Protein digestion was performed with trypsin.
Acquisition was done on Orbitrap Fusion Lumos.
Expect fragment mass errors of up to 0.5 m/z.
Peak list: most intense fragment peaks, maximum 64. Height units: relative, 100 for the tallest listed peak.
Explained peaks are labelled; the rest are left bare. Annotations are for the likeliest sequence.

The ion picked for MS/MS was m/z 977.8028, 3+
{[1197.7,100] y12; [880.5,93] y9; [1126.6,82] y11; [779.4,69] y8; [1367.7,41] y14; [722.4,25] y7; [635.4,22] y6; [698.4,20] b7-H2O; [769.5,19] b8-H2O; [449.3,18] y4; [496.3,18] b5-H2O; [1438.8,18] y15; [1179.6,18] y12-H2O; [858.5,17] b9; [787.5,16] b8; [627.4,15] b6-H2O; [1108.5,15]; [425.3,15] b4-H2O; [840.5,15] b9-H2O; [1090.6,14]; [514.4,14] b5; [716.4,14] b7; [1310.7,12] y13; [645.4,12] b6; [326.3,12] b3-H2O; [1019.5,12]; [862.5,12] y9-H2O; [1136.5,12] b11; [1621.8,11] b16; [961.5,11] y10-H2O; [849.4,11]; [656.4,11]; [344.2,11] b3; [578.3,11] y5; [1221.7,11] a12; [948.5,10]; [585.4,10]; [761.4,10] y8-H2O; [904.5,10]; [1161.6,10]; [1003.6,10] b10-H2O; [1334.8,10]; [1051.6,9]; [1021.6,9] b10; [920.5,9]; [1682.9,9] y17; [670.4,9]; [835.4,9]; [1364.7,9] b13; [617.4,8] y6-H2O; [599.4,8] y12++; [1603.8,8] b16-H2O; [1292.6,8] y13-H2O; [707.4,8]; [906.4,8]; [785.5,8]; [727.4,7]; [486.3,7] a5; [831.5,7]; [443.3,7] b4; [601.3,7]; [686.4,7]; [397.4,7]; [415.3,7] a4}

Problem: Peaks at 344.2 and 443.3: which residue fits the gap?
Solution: Gap: 99.1 | Match: valine (V) | Residue mass: 99.1

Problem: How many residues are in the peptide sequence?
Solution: It contains 29 residues.

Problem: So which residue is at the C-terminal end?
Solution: Residue: lysine (K).

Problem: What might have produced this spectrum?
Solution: ELTVAMAAAYDLDEAGIAFVTGSGESTNK [confident, 99%]

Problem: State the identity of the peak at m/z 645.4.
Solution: mz=645.4; ion=b6; description=the first 6 residues (ELTVAM), charge 1+

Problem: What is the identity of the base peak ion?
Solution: At m/z 1197.7: y12, corresponding to the last 12 residues (AFVTGSGESTNK), charge 1+.

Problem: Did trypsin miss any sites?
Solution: Missed cleavages: none.